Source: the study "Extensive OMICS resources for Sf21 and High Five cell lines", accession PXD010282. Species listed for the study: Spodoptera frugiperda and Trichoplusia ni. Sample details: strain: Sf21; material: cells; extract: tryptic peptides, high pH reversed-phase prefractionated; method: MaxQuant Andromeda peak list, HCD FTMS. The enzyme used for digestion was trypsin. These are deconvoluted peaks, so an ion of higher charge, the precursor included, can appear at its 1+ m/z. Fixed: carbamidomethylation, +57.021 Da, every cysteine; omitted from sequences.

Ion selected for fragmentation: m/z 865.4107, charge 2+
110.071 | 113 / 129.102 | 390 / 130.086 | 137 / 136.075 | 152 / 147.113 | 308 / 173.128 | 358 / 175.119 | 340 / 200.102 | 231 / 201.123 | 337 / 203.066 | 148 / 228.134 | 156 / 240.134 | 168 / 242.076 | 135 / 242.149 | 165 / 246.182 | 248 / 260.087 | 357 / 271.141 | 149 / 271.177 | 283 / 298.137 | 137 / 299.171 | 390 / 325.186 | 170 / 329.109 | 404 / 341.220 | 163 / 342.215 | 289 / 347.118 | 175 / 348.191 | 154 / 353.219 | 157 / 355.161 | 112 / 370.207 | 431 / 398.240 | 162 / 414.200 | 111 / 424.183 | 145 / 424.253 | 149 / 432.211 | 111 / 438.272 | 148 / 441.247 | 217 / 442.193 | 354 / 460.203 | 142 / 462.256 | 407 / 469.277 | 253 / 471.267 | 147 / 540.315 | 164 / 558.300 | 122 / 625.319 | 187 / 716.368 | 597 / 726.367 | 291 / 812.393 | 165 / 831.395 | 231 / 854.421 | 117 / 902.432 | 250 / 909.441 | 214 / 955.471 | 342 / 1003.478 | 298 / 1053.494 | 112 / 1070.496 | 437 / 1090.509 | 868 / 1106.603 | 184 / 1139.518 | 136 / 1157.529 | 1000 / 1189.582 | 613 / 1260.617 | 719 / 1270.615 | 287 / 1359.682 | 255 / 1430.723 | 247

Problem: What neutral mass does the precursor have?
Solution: The neutral mass is 1728.807 Da, from (m/z − 1.00728) × 2.

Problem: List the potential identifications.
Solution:
* ISDGSLSDTQTYSEVK (0.99)

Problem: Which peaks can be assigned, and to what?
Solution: 147.113 y1, 246.182 y2, 462.256 y4, 625.319 y5, 726.367 y6, 854.421 y7, 955.471 y8, 1070.496 y9, 1157.529 y10, 1270.615 y11, 201.123 b2, 460.203 b5, 129.102 y1-H2O, 130.086 y1-NH3, 1139.518 y10-H2O, 298.137 b3-H2O, 355.161 b4-H2O, 442.193 b5-H2O, 173.128 a2, 432.211 a5, 242.076 internal SDG-H2O, 260.087 internal SDG, 347.118 internal SDGS, 136.075 immonium Y

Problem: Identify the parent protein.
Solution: Protein sickie isoform X1 (LOC118262397, A0A9R0DU18, Spodoptera frugiperda), residues 1529 to 1544 (shared; other genes: 2).

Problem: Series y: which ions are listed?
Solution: y1, y2, y4, y5, y6, y7, y8, y9, y10 and y11.

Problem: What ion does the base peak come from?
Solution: At m/z 1157.529 the ion is y10, which denotes the last 10 residues (SDTQTYSEVK), charge 1+.

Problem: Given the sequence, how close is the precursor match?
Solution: That is an error of +0.8 ppm, since the calculated m/z is 865.4100.